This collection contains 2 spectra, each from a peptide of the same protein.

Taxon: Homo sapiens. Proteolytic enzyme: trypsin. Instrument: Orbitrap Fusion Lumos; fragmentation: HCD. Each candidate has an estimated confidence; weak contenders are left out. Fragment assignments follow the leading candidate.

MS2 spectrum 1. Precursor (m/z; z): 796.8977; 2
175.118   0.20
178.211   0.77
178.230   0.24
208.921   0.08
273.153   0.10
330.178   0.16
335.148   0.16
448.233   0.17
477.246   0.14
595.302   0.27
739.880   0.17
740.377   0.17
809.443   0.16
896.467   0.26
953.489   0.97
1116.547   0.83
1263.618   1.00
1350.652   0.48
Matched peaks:
175.118	y1 +R
335.148	y2 +C(cam)
448.233	y3 +L
595.302	y4 +F
809.443	y6 +TL
896.467	y7 +S
953.489	y8 +G
1116.547	y9 +Y
1263.618	y10 +F
1350.652	y11 +S
330.178	b2 +K(gg)S
477.246	b3 +F
Match: K(gg)SFYGSTLFLC(cam)R
Estimated probability: 99%

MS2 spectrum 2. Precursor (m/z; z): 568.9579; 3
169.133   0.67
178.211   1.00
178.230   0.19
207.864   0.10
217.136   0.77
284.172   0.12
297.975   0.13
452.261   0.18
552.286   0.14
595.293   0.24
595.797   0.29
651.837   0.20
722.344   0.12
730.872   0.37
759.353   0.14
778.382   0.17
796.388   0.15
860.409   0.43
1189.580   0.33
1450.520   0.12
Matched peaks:
284.172	y2 +HK
452.261	y4 +PA
759.353	y6 +FC(cam)
860.409	y7 +T
1189.580	y9 +SK(gg)
595.293	y9²⁺
651.837	y10²⁺ +I
730.872	y12²⁺ +SA
796.388	y13²⁺ +M
217.136	a2
595.797	y9²⁺ isotope
Match: LMSAISK(gg)TFC(cam)PAHK
Estimated probability: 99%

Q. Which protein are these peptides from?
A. Fatty acid synthase (FASN, P49327).